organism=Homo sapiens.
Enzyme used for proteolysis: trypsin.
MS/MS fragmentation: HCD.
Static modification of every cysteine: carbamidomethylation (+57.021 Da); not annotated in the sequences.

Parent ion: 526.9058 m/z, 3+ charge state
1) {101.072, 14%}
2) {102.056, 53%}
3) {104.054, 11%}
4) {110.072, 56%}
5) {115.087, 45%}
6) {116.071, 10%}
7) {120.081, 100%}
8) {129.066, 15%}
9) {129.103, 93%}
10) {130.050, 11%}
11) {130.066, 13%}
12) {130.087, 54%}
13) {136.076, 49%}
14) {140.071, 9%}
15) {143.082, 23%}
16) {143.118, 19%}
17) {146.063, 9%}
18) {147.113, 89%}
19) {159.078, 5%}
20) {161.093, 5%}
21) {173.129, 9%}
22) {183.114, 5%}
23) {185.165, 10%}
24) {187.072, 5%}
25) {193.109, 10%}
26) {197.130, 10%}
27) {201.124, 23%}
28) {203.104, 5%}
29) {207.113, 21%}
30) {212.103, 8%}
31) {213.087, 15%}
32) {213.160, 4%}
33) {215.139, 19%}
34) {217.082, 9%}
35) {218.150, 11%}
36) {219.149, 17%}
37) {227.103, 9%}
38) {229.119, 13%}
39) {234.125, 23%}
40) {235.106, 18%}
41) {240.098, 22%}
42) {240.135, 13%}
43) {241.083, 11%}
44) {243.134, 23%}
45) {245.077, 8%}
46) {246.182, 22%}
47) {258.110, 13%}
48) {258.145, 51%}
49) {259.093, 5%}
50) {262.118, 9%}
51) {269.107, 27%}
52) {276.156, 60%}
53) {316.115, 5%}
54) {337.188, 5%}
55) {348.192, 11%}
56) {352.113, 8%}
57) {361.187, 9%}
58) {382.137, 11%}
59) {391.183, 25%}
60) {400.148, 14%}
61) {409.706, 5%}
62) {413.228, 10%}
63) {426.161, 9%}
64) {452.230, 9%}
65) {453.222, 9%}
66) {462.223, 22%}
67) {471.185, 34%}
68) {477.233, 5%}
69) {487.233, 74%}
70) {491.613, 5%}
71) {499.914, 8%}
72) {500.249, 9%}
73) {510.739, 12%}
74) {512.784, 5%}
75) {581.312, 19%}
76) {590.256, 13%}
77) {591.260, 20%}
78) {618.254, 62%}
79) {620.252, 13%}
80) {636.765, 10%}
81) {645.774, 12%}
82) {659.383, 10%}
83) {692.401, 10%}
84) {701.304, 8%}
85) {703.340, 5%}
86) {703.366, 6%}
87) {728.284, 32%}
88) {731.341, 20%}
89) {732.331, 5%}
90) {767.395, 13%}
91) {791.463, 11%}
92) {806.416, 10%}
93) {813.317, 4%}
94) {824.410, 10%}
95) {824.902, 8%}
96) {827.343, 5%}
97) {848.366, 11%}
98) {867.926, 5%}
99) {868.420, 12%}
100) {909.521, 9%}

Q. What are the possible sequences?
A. HMMAFIEQEAN[+0.9840]EK
Confidence: 0.99
Also possible: none found

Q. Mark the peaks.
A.
  147.113 y1
  276.156 y2
  391.183 y3
  462.223 y4
  591.260 y5
  848.366 y7
  269.107 b2
  400.148 b3
  471.185 b4
  618.254 b5
  731.341 b6
  129.103 y1-H2O
  130.087 y1-NH3
  258.145 y2-H2O
  382.137 b3-H2O
  590.256 a5
  703.340 a6
  316.115 int EAN[+0.9840]
  101.072 immonium Q
  102.056 immonium E
  104.054 immonium M
  110.072 immonium H
  120.081 immonium F

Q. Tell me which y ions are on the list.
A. y1, y2, y3, y4, y5 and y7.

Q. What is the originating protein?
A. V-type proton ATPase subunit E 1 (ATP6V1E1, P36543), residues 14 to 26 (shared; other genes: 1).